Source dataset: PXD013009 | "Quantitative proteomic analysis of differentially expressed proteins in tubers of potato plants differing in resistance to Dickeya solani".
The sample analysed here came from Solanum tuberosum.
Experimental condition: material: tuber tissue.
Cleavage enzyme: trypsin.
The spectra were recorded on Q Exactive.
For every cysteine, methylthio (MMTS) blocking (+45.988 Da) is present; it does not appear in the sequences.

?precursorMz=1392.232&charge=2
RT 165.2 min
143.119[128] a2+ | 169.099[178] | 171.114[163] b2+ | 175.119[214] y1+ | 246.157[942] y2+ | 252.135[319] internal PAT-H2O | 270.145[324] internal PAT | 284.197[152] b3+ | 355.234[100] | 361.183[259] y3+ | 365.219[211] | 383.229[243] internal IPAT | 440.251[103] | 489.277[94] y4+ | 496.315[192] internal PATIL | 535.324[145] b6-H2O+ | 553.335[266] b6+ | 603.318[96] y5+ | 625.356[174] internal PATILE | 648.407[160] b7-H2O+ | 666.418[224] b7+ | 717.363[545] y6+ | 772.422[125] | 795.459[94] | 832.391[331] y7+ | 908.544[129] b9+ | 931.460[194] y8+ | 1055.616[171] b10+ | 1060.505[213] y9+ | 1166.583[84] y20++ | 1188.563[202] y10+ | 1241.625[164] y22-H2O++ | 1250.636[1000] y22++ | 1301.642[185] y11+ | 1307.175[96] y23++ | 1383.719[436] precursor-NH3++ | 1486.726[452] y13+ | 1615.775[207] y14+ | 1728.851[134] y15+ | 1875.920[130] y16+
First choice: GIIPATILEFLEGQLQEVDNNKDAR (0.99)
Mods: none; Monoisotopic mass: 2782.4501 Da; Bond coverage: 20 of 24; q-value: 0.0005; Order taken from the database: G1-I2, P4-A5, L8-E9, G13-Q14